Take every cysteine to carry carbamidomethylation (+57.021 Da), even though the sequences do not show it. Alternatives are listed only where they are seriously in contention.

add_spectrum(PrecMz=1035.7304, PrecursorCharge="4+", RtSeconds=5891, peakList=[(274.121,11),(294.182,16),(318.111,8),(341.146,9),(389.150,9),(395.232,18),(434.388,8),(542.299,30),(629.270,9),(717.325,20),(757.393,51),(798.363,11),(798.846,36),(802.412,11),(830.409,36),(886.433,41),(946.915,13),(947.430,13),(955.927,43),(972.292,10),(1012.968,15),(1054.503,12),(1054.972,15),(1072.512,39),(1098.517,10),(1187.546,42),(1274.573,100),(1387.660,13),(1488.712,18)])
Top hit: CLDKEALKDEYDDLSDLTAAQQETLSDWESQFTFK
Estimated probability: 99%
Lower-ranked matches: none
PTMs: only the fixed ones
Mass error: +2.0 ppm
Intensity explained: 80%
Cleavages seen: 16 of 34
Protein: Membrane-associated progesterone receptor component 1 (PGRMC1, O00264)
Species: Homo sapiens
Peak labels: 1274.57 is y10; 757.39 is y6; 955.93 is b16^2+; 1187.55 is y9; 886.43 is y7; 1072.51 is y8; 830.41 is b7; 542.30 is y4; 717.33 is b6; 395.23 is y3; 1488.71 is y12; 294.18 is y2; 946.92 is b16-H2O^2+; 1387.66 is y11; 1054.50 is y8-H2O; 274.12 is b2; 802.41 is a7; 1098.52 is b19^2+; 389.15 is b3

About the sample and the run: Taxonomy: Homo sapiens. Cell lysates digested; peptides fractionated (HLB fractions), phosphopeptides enriched by IMAC (fractions 1, 2-3) or TiO2 (elutions 1, 2); non-enriched peptides also analysed; LC-MS/MS on Q Exactive, duplicate injections. The sample: material: cultured colon cancer cells; method: Q Exactive LC-MS/MS. Which fragmentation method? HCD.